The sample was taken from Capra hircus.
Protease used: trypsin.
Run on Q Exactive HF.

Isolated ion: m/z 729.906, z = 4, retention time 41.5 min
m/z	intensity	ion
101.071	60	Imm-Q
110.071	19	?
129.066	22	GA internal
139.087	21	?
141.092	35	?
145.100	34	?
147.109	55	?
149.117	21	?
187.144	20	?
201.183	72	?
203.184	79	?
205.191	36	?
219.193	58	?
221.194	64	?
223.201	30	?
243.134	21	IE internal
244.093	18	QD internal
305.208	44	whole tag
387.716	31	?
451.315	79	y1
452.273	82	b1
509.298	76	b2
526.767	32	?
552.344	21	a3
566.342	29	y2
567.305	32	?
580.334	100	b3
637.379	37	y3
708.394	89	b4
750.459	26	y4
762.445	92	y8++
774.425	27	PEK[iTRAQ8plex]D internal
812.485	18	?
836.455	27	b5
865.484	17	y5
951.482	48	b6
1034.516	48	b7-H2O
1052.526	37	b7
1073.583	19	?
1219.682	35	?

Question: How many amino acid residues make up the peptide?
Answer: It contains 18 residues.

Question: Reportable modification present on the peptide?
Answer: Yep: an iTRAQ 8-plex tag on the N-terminus, an iTRAQ 8-plex tag on K13 and an iTRAQ 8-plex tag on K18.

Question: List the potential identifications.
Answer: [iTRAQ8plex]-FGAQQDTIEVPEK[iTRAQ8plex]DLADK[iTRAQ8plex]
Probability correct: 0.99